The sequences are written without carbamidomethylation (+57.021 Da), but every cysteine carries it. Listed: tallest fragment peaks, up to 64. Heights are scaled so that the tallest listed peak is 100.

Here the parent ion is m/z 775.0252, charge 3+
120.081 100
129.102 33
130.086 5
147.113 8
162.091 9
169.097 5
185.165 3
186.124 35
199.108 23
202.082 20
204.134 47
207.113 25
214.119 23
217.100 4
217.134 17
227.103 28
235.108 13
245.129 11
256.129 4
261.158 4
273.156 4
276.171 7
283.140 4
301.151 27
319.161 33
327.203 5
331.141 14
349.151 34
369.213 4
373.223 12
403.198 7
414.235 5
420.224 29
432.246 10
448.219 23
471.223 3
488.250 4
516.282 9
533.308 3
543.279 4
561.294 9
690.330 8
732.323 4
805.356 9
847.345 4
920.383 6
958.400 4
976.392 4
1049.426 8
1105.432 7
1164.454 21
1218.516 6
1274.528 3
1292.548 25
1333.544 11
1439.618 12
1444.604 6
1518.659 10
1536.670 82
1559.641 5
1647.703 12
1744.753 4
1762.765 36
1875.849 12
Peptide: FSNVIPEPFKDEDDEEIDGK (0.99)
PTMs: none
Calculated monoisotopic mass: 2322.0540 Da
Mass error: -0.1 ppm
Intensity explained: 84%
Bond coverage: 15 of 19
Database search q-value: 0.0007
Precursor neutral mass: 2322.054 Da
Stretches of unproven order: F1-S2, I5-E7
Annotated peaks:
120.081 100 imm F
129.102 33 y1-H2O
130.086 5 y1-NH3
147.113 8 y1
162.091 9 unknown
169.097 5 unknown
185.165 3 unknown
186.124 35 y2-H2O
199.108 23 int(PE-CO)
202.082 20 int(SN)
204.134 47 y2
207.113 25 a2
214.119 23 int(NV)
217.100 4 b2-H2O
217.134 17 int(PF-CO)
227.103 28 int(PE)
235.108 13 b2
245.129 11 int(PF)
256.129 4 unknown
261.158 4 unknown
273.156 4 unknown
276.171 7 int(FK)
283.140 4 unknown
301.151 27 y3-H2O
319.161 33 y3
327.203 5 int(NVI)
331.141 14 b3-H2O
349.151 34 b3
369.213 4 unknown
373.223 12 int(PFK)
403.198 7 unknown
414.235 5 y4-H2O
420.224 29 a4
432.246 10 y4
448.219 23 b4
471.223 3 int(PEPF)
488.250 4 int(PFKD)
516.282 9 unknown
533.308 3 unknown
543.279 4 y5-H2O
561.294 9 unknown
690.330 8 y6
732.323 4 int(PFKDED)
805.356 9 y7
847.345 4 unknown
920.383 6 y8
958.400 4 unknown
976.392 4 unknown
1049.426 8 y9
1105.432 7 unknown
1164.454 21 y10
1218.516 6 unknown
1274.528 3 y11-H2O
1292.548 25 y11
1333.544 11 unknown
1439.618 12 y12
1444.604 6 unknown
1518.659 10 y13-H2O
1536.670 82 y13
1559.641 5 unknown
1647.703 12 y14-H2O
1744.753 4 unknown
1762.765 36 unknown
1875.849 12 y16

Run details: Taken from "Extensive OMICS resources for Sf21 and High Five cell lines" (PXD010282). Species in the dataset: Spodoptera frugiperda and Trichoplusia ni. Sample conditions: strain: Sf21; material: cells; extract: tryptic peptides, high pH reversed-phase prefractionated; method: MaxQuant Andromeda peak list, HCD FTMS. The digesting enzyme was trypsin. Processing: isotope clusters collapsed and converted to charge 1; other peaks left as measured.